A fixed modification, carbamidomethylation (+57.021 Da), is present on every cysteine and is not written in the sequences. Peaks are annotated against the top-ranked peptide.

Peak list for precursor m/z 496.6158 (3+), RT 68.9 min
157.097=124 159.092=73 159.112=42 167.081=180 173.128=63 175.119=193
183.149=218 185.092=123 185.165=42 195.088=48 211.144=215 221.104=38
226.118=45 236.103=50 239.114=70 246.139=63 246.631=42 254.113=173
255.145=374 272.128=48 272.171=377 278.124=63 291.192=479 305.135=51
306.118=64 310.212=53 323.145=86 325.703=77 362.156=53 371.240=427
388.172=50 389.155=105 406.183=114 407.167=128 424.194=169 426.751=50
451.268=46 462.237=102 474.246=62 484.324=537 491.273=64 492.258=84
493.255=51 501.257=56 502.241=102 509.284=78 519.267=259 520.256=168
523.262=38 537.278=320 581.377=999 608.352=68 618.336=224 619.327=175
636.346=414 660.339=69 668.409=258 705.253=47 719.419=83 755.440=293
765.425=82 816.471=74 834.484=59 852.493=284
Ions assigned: 175.119 y1+ +R; 272.171 y2+ +P; 371.240 y3+ +V; 484.324 y4+ +L; 581.377 y5+ +P; 291.192 y5++; 668.409 y6+ +S; 755.440 y7+ +S; 852.493 y8+ +P; 426.751 y8++; 323.145 b3+ +QGH; 424.194 b4+ +T; 537.278 b5+ +I; 636.346 b6+ +V; 255.145 y2-NH3+; 325.703 y6-H2O++; 834.484 y8-H2O+; 305.135 b3-H2O+; 306.118 b3-NH3+; 406.183 b4-H2O+; 407.167 b4-NH3+; 519.267 b5-H2O+; 520.256 b5-NH3+; 618.336 b6-H2O+; 509.284 a5+; 608.352 a6+; 157.097 internal PS-CO; 167.081 internal PS-H2O; 183.149 internal PL-CO; 185.092 internal PS; 195.088 internal GH; 211.144 internal PL; 221.104 internal HT-H2O; 239.114 internal HT; 310.212 internal IVP; 451.268 internal HTIV
Peptide: QGHTIVPSSPLVPR (confidence 99%)
PTMs: none
Calculated mass: 1486.8256 Da
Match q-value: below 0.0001
Residues whose order the peaks leave open: Q1-H3

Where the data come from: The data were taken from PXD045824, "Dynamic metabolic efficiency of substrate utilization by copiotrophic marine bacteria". Organisms in this study: Alteromonas macleodii and Ruegeria pomeroyi DSS-3. Experimental condition: strain: DSS-3; material: cells; medium: glucose + acetate. The digestion used trypsin. The measurements were made on Orbitrap Fusion.